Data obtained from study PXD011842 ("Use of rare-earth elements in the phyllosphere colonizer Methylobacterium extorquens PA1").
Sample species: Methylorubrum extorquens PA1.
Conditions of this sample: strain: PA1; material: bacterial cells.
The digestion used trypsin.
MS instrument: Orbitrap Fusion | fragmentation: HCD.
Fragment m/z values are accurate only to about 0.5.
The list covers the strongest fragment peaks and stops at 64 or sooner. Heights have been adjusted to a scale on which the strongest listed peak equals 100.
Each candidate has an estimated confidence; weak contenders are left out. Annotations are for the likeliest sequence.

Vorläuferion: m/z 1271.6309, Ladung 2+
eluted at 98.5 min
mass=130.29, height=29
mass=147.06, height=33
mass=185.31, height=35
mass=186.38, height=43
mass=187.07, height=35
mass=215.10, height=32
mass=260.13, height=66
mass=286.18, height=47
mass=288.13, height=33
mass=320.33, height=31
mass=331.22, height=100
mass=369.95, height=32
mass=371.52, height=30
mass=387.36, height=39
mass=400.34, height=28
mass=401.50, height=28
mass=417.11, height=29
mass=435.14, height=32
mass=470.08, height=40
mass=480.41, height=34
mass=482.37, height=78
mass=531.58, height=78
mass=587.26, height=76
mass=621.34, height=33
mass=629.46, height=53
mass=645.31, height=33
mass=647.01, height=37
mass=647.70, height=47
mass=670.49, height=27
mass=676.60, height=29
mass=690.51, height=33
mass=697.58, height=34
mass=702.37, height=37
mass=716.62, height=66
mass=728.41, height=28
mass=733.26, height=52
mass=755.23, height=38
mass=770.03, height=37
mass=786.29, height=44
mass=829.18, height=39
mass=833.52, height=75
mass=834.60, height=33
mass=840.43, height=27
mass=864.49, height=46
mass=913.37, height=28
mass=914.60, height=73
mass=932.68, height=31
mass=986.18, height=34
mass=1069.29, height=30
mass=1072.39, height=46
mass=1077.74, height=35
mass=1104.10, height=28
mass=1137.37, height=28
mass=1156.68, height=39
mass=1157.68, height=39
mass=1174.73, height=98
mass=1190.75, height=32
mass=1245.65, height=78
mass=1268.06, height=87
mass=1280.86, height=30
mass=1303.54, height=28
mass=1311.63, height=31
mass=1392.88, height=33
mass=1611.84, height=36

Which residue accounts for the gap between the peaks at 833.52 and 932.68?
The difference is 99.16, which corresponds to valine (V), residue mass 99.07.

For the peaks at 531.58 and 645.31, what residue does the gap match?
Taking the difference yields 113.73, in agreement with asparagine (N), residue mass 114.04.

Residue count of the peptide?
It contains 25 residues.

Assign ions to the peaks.
147.06 = y1 +K; 260.13 = y2 +I; 331.22 = y3 +A; 531.58 = y5 +EA; 645.31 = y6 +N; 716.62 = y7 +A; 1174.73 = y12; 1245.65 = y13 +A; 1392.88 = y14 +F; 913.37 = y18++; 647.70 = b6; 833.52 = b8 +AD; 932.68 = b9 +V; 130.29 = y1-NH3; 482.37 = b5-H2O; 629.46 = b6-H2O; 914.60 = b9-H2O; 185.31 = a2; 834.60 = b8 M+1

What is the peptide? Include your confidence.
{"LVDATFADVAFFANSGAEANEAAIK": "near certain"}

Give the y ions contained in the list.
y1, y2, y3, y5, y6, y7, y12, y13, y14 and y18.